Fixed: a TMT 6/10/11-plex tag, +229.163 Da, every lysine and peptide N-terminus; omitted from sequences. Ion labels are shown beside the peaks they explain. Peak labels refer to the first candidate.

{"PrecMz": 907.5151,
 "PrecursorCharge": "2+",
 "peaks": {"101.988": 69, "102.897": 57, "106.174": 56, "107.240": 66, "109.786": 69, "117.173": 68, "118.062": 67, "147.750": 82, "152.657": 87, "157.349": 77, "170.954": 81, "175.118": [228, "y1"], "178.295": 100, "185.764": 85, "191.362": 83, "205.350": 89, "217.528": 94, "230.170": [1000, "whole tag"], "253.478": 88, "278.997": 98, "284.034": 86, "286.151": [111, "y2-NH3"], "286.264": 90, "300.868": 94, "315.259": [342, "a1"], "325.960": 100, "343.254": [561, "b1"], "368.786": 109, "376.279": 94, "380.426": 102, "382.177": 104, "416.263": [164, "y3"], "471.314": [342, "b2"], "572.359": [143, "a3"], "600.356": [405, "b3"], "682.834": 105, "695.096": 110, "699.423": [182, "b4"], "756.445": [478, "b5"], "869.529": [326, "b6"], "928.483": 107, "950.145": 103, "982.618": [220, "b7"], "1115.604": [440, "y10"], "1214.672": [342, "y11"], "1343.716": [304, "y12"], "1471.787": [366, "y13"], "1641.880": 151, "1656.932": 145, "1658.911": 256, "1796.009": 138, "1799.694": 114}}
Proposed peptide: LQEVGILSAEELQR - 0.99
Elemental formula: C76[13C]4H137N20[15N]O26 | Precursor mass error: +0.5 ppm | Measured neutral mass: 1813.016 Da

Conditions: Taxonomy: Canis lupus familiaris. Sample conditions: strain: MDCK-II. Peptides were produced with trypsin as the protease. Analysis was carried out on Orbitrap Fusion Lumos.